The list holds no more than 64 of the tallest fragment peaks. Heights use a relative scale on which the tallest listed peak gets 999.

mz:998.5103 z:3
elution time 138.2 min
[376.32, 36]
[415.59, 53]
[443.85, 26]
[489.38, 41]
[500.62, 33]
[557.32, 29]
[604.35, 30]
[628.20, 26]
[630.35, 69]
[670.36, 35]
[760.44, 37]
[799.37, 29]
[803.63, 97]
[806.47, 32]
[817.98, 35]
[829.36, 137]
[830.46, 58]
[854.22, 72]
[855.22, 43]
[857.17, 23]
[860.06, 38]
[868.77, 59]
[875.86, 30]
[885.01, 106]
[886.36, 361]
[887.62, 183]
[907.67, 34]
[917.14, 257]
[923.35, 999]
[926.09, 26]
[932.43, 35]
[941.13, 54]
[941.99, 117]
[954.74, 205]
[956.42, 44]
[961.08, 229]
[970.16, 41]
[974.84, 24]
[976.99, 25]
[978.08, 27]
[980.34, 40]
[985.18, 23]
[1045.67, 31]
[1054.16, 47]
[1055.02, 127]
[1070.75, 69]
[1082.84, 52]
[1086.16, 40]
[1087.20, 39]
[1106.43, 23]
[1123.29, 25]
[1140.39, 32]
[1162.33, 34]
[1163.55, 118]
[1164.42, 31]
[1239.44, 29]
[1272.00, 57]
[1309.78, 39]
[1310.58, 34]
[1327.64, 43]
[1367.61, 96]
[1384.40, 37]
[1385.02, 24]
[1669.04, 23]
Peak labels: 376.32 (y1 +K(+229.16)) | 489.38 (y2 +L) | 604.35 (y3 +D) | 829.36 (y5 +PQ) | 886.36 (y6 +G) | 760.44 (y9^2 +K(+229.16)YL) | 817.98 (y10^2 +D) | 926.09 (y12^2 +DT) | 954.74 (y13^2 +G) | 1070.75 (y15^2 +MT) | 1163.55 (y17^2 +DA) | 923.35 (y21^3) | 961.08 (y22^3 +L) | 854.22 (b8) | 985.18 (b9 +M) | 1082.84 (b18^2) | 1309.78 (b22^2) | 885.01 (y20-18^3 or y20-17^3) | 917.14 (y12-18^2 or y21-18^3) | 830.46 (y5 isotope) | 855.22 (b8 isotope)
Call: (+42.01)-ALPQSEDAMTGDTDK(+229.16)YLGPQDLK(+229.16)
Posterior probability: 0.99
PTMs: acetylation on the N-terminus, a TMT 6/10/11-plex tag on K15 and a TMT 6/10/11-plex tag on K23 | Theoretical neutral mass: 2992.5105 Da | Mass error: -0.5 ppm | Matched intensity: 60% | Bonds covered: 14 of 22 | Taxon: Homo sapiens | Order taken from the database: P3-E6, D7-A8, D12-T13, K15-L17, P19-Q20

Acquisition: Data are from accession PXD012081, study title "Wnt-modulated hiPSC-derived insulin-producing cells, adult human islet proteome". Organism of origin: Homo sapiens. Enzyme used for proteolysis: trypsin. Spectra were recorded on Orbitrap Fusion using CID fragmentation. Fragments were measured at unit resolution, so match them within 0.5 m/z.